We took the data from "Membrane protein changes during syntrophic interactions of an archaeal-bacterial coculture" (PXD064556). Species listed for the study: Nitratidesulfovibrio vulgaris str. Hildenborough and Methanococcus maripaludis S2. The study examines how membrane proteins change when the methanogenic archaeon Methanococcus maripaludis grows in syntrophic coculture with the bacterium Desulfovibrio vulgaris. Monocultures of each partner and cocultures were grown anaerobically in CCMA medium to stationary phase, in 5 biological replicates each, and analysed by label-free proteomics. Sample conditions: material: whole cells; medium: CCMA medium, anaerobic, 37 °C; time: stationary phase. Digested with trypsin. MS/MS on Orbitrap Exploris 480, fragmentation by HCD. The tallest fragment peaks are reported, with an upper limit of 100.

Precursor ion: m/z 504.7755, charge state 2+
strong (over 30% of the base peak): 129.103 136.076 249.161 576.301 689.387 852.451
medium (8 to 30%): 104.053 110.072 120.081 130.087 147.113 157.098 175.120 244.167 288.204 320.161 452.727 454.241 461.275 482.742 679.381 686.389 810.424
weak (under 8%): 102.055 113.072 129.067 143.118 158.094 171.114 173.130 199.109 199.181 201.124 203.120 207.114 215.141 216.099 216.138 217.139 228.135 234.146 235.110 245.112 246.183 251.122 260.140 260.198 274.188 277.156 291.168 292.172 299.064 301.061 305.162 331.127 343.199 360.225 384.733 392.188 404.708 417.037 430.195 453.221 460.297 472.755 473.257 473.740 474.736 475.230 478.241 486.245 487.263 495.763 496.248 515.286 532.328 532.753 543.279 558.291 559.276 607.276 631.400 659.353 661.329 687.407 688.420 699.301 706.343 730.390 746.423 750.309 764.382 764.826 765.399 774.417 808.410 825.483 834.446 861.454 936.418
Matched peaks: 147.113 (y1 +K), 246.183 (y2 +V), 360.225 (y3 +N), 461.275 (y4 +T), 576.301 (y5 +D), 689.387 (y6 +I), 852.451 (y7 +Y), 157.098 (b2 +GV), 320.161 (b3 +Y), 130.087 (y1-17), 343.199 (y3-17), 558.291 (y5-18), 559.276 (y5-17), 834.446 (y7-18), 129.103 (a2), 495.763 (prec-18^2), 216.099 (internal TN), 249.161 (internal YI-28), 277.156 (internal YI), 331.127 (internal DTN), 430.195 (internal DTNV), 136.076 (imm. Y)
Proposed sequence: GVYIDTNVK
Est. probability: 99%
Elemental formula: C45H73N11O15
Calculated monoisotopic mass: 1007.5288 Da
Intensity explained: 56%
Bonds covered: 7 of 8
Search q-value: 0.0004
Neutral mass: 1007.536 Da
Order not fixed by the main ion series: G1-V2